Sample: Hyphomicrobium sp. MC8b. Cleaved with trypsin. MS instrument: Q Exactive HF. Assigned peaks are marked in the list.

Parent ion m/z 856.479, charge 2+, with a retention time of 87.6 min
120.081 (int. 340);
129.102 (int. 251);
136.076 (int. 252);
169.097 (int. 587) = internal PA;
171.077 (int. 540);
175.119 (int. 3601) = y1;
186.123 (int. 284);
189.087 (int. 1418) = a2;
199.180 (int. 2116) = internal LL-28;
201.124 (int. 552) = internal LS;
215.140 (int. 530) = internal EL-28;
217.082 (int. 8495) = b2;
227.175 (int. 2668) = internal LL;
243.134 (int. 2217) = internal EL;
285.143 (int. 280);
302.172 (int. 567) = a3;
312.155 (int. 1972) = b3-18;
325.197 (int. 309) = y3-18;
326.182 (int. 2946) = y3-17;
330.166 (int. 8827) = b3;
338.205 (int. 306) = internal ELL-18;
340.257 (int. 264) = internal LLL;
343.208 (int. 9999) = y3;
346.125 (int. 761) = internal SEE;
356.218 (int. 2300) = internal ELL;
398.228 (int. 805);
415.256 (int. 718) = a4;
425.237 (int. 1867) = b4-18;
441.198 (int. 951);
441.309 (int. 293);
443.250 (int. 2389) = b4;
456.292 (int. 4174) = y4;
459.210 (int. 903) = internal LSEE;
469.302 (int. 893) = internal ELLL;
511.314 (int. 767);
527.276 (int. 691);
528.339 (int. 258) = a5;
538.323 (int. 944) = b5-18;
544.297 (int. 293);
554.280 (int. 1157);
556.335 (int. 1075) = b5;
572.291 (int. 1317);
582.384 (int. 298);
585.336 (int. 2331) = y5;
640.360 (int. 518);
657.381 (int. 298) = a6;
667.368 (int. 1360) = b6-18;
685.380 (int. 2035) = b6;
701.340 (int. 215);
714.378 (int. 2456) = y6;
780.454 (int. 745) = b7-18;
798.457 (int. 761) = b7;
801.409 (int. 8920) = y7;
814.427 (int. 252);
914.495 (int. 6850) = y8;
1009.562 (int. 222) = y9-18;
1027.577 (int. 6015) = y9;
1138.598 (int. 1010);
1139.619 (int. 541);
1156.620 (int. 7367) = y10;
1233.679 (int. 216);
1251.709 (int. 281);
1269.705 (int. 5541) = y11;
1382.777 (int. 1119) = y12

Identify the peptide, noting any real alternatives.
* SELLLELLSEEIPAR (high)